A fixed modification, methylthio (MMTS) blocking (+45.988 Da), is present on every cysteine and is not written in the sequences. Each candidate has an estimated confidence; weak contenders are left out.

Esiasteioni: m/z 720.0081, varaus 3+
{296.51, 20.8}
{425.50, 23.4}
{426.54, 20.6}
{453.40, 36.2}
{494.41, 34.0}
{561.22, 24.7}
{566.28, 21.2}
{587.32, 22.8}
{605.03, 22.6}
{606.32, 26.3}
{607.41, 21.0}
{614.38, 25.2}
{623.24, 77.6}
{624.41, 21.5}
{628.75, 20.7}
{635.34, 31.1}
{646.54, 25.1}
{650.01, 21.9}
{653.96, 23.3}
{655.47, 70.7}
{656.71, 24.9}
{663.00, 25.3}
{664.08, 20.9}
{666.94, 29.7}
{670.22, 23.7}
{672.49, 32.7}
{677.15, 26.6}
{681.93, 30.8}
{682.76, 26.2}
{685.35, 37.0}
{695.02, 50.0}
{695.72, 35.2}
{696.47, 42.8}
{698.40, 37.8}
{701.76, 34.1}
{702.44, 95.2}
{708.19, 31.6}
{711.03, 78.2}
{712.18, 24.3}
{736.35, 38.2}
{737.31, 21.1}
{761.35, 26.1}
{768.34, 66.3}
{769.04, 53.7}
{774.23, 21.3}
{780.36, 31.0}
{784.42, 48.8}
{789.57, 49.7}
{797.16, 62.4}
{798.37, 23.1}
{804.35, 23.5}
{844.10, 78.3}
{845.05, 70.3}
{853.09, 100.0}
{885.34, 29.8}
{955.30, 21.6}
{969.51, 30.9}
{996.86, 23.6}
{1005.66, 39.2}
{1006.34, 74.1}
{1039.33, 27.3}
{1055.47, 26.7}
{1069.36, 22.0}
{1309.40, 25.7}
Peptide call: GYFETDEIIQLLLGSSEDE (fairly confident)
Formula: C95H144N20O37; Precursor mass error: +1.1 ppm; Backbone bonds with an ion: 6 of 18; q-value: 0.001; From protein: EF-hand domain-containing protein (BEMITA_LOCUS13021, A0A9P0FA61); Protein's organism: Bemisia tabaci
Ions assigned: 566.28 is y5, 623.24 is y6, 624.41 is y6 M+1, 646.54 is b11-H2O++, 655.47 is b11++, 736.35 is y7, 737.31 is y7 M+1, 768.34 is b13++, 797.16 is b14++, 955.30 is b8, 1006.34 is b18++

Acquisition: The analysed material came from Bemisia tabaci. Conditions of this sample: material: whole adult insects; medium: cotton seedlings. Cleaved with trypsin. Mass spectrometer used: LTQ Orbitrap Velos. Expect fragment mass errors of up to 0.5 m/z.